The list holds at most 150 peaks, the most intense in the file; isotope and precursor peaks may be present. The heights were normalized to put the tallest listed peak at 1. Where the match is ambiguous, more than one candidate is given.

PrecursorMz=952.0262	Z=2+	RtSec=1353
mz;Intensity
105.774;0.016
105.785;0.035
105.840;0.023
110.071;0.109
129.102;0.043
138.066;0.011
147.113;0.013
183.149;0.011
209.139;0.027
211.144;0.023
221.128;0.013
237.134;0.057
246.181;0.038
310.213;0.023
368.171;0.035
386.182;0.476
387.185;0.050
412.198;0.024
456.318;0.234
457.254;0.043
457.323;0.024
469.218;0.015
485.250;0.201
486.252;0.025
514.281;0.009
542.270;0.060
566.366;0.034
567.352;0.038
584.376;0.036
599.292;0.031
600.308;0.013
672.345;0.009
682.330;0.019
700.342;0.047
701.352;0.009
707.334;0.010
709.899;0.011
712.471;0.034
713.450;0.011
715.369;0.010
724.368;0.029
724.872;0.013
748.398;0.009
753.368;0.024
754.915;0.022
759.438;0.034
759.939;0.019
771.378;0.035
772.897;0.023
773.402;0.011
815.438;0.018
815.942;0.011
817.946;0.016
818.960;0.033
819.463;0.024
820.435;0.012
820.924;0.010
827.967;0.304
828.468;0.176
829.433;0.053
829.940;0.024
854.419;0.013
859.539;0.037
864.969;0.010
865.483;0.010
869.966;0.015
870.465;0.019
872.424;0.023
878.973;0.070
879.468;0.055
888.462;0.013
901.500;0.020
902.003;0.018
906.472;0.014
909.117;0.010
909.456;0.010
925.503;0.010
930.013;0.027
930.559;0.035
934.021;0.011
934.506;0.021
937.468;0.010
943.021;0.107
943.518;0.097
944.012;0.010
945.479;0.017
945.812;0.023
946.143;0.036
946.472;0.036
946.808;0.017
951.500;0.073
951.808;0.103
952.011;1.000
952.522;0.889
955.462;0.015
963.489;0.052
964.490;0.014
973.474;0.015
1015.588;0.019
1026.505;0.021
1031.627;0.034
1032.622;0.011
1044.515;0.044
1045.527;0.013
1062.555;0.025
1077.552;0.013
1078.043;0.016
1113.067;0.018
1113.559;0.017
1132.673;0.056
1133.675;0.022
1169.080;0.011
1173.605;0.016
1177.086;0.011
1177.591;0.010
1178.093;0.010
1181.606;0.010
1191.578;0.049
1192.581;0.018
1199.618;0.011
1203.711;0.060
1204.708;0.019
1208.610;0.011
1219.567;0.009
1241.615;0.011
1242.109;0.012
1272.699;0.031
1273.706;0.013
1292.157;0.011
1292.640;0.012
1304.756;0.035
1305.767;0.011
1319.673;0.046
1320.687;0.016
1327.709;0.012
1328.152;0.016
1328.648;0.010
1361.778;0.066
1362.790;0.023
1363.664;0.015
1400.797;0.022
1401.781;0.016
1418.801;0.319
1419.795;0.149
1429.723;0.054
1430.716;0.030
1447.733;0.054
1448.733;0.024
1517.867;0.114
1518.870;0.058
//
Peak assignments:
y1	147.113
y2	246.181
y4	456.318
y5	584.376
y6	712.471
y7	859.539
y9	1031.627
y10	1132.673
y11	1203.711
y12	1304.756
y13	1361.778
y14	1418.801
y14 2+	709.899
y15	1517.867
y15 2+	759.438
y16 2+	827.967
y17 2+	901.500
b3	386.182
b4	485.250
b5	542.270
b6	599.292
b7	700.342
b8	771.378
b9	872.424
b10	973.474
b11	1044.515
b12	1191.578
b13	1319.673
b14	1447.733
b14 2+	724.368
b15 2+	772.897
b16 2+	829.433
b17 2+	878.973
y1-H2O	129.102
y5-NH3	567.352
y14-H2O	1400.797
y14-NH3	1401.781
y16-H2O 2+	818.960
b3-H2O	368.171
b7-H2O	682.330
b8-H2O	753.368
b9-H2O	854.419
b10-H2O	955.462
b11-H2O	1026.505
b14-H2O	1429.723
b14-H2O 2+	715.369
b16-H2O 2+	820.435
b16-NH3 2+	820.924
b17-H2O 2+	869.966
b17-NH3 2+	870.465
a2	221.128
a4	457.254
a5	514.281
a7	672.345
a10	945.479
prec-H2O 2+	943.021
int PI-CO	183.149
int HV-CO	209.139
int PI	211.144
int HV	237.134
int PIV	310.213
H immonium	110.071
b3 iso1	387.185
y4 iso1	457.323
b4 iso1	486.252
b14 2+ iso1	724.872
y15 2+ iso1	759.939
b15 2+ iso1	773.402
y16-H2O 2+ iso1	819.463
y16 2+ iso1	828.468
b16 2+ iso1	829.940
b17 2+ iso1	879.468
y17 2+ iso1	902.003
prec-H2O 2+ iso1	943.518
prec-H2O 2+ iso2	944.012
y9 iso1	1032.622
b11 iso1	1045.527
y10 iso1	1133.675
b12 iso1	1192.581
y11 iso1	1204.708
y12 iso1	1305.767
b13 iso1	1320.687
y13 iso1	1362.790
y14 iso1	1419.795
b14-H2O iso1	1430.716
b14 iso1	1448.733
y15 iso1	1518.870
Hits:
1. TFHVGGTATTAFKQPIVK | almost certain, 99%
Mods: none | Error: +0.8 ppm | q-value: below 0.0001 | From protein: DNA-directed RNA polymerase subunit beta' (rpoC, B2UQY1) | Location: 936-953 | Taxon: Akkermansia muciniphila | Stretches of unproven order: none

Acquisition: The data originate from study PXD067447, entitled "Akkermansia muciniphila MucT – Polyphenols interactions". The sample analysed here came from Akkermansia muciniphila ATCC BAA-835. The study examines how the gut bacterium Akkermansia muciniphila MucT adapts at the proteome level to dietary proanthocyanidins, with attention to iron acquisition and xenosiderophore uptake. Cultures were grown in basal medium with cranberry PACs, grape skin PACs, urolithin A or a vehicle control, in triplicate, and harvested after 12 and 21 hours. Sample conditions: strain: MucT (ATCC BAA-835); material: cells; medium: basal medium; treatment: vehicle control; time: 21 h. Proteins were subjected to digestion with trypsin. These are HCD spectra acquired on Orbitrap Exploris 480.